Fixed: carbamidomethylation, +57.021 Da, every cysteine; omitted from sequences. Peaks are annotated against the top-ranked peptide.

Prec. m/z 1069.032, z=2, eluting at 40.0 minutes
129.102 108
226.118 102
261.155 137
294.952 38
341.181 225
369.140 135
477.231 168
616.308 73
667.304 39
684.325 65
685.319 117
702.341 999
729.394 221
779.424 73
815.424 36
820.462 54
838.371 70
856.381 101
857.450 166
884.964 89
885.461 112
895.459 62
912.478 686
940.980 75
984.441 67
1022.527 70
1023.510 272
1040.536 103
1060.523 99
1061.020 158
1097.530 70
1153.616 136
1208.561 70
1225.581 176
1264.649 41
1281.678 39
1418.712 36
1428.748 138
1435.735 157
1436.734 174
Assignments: {"261.155": "y(2) +NK", "477.231": "y(4) +SE", "702.341": "y(6) +PQ", "815.424": "y(7) +L", "912.478": "y(8) +P", "1040.536": "y(9) +Q", "1153.616": "y(10) +I", "1281.678": "y(11) +Q", "1428.748": "y(12) +F", "884.964": "y(15)^2 +PDK", "369.140": "b(3) +[Gln->pyro-Glu]-QEQ", "856.381": "b(7)", "984.441": "b(8) +Q", "1097.530": "b(9) +I", "1225.581": "b(10) +Q", "129.102": "y(1)-H2O", "684.325": "y(6)-H2O", "685.319": "y(6)-NH3", "895.459": "y(8)-NH3", "1022.527": "y(9)-H2O", "1023.510": "y(9)-NH3", "1264.649": "y(11)-NH3", "838.371": "b(7)-H2O", "1208.561": "b(10)-NH3", "1060.523": "p-NH3^2", "226.118": "int(QP)", "341.181": "int(PDK)", "616.308": "int(PDKFQ)", "729.394": "int(PDKFQI)", "885.461": "y(15)^2 13C", "1061.020": "p-NH3^2 13C"}
Candidate sequences:
  [Gln->pyro-Glu]-QEQPDKFQIQPLPQSENK [confident]
PTMs: cyclisation to pyroglutamate on the N-terminus
Elemental formula: C94H145N25O32
Theoretical neutral mass: 2136.0487 Da
Intensity explained: 86%
Bonds covered: 10 of 17
Precursor neutral mass: 2136.049 Da

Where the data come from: The specimen is from Homo sapiens. Proteolytic enzyme: trypsin. The fragments were produced by HCD.